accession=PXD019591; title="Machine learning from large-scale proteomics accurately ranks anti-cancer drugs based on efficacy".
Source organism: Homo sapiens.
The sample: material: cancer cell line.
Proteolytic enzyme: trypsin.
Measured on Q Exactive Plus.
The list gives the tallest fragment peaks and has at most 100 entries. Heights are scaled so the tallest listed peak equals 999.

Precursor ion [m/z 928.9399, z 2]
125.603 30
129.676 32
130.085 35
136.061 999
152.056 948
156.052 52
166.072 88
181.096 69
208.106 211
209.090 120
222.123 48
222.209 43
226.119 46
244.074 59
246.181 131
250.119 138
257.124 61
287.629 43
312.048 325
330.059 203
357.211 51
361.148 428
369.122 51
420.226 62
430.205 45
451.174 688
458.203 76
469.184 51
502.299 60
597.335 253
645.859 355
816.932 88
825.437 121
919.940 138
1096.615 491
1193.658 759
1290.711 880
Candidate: QPC(cam)T(ph)PPPQLQQQQVK (very likely)
Mods: carbamidomethylation on C3 and phosphorylation on T4
Monoisotopic mass: 1855.8652 Da
Mass error: +0.0 ppm
Protein: Cornifin-B (SPRR1B, P22528)
Order taken from the database: Q1-P2, C3-T4, P7-Q11, V14-K15
Identified fragments:
- 1290.71: y11
- 1193.66: y10
- 1096.62: y9
- 645.86: y11 2+
- 597.34: y10 2+
- 208.11: b2-H2O
- 919.94: p-H2O 2+
- 246.18: y2
- 209.09: b2-NH3
- 420.23: int PPPQ
- 257.12: int QQ
- 502.30: y4
- 469.18: b4-H3PO4
- 369.12: b3-NH3
- 357.21: y3-NH3
- 226.12: b2
- 130.09: y1-NH3